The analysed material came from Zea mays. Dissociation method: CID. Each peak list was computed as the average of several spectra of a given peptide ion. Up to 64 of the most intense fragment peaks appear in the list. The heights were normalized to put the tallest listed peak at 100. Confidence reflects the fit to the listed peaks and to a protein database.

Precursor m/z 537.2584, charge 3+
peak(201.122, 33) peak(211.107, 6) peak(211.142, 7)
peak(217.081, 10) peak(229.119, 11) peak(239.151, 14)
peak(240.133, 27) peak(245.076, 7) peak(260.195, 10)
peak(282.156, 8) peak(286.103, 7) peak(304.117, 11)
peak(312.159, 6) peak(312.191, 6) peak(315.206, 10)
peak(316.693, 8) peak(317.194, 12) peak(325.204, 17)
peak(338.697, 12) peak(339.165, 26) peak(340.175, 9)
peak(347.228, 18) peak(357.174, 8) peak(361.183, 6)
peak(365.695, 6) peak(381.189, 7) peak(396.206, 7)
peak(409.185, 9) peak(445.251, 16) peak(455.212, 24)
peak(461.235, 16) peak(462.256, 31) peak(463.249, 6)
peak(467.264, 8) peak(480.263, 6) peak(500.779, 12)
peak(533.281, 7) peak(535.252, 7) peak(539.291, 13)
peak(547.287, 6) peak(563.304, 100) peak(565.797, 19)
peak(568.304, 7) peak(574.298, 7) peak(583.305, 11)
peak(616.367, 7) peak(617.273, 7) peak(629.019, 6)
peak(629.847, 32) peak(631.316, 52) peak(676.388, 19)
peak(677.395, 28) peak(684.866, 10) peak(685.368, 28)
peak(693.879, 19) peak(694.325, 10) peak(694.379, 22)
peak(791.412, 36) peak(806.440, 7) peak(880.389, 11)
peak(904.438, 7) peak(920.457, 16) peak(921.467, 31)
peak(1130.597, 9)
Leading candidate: FGGFVADADVGEQAAR
Match probability: 90%
Lower-ranked matches: nothing close
Formula: C70H104N20O24
Calculated mass: 1608.7532 Da
Intensity explained: 14%
Bond coverage: 7 of 15
Order taken from the database: F1-F4, V5-D7, A8-D9, A14-R16
Peak annotations: 631.316 -> y6, 445.251 -> y4, 317.194 -> y3, 880.389 -> b9, 694.325 -> b7, 409.185 -> b4, 357.174 -> y7-NH3++, 381.189 -> a4, 574.298 -> y5, 365.695 -> y7++